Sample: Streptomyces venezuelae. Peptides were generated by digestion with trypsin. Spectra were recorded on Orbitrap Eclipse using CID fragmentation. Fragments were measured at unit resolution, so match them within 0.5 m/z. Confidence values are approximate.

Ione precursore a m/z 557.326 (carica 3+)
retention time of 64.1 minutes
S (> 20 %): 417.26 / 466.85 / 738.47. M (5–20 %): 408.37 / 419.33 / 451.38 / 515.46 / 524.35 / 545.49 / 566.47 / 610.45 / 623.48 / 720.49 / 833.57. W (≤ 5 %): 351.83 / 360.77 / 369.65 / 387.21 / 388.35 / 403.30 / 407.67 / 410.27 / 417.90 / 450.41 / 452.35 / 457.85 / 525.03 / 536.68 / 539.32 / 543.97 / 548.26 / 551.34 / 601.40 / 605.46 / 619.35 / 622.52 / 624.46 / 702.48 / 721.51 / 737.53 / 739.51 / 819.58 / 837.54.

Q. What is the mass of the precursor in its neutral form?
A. 1668.956 Da, the result of (m/z minus 1.00728) times 3.

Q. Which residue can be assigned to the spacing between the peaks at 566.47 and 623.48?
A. Subtraction gives 57.01, which matches the residue mass of glycine (G) (57.02).

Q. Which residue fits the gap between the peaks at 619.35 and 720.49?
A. A difference of 101.14 is observed; it matches threonine (T), residue mass 101.05.

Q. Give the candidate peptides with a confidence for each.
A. {"[TMTpro]-SVQTLVDGDK[TMTpro]": "near certain, 99%"}

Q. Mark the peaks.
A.
408.37  b5-18(2+)
410.27  y5-18(2+)
417.26  b5(2+)
419.33  y5(2+)
451.38  y1
452.35  y1 M+1
457.85  b6-18(2+)
466.85  b6(2+)
515.46  b7-18(2+)
524.35  b7(2+)
543.97  b8-18(2+)
566.47  y2
605.46  y3-18
610.45  b9(2+)
619.35  b3
623.48  y3
624.46  y3 M+1
720.49  b4
721.51  b4 M+1
738.47  y4
739.51  y4 M+1
819.58  y5-18
833.57  b5
837.54  y5

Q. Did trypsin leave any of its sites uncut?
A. There are none.

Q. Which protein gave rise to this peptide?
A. Triosephosphate isomerase (tpiA, A0A5P2BBC6), residues 53 to 62.

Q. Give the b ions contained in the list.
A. b3, b4, b5, b6, b7 and b9.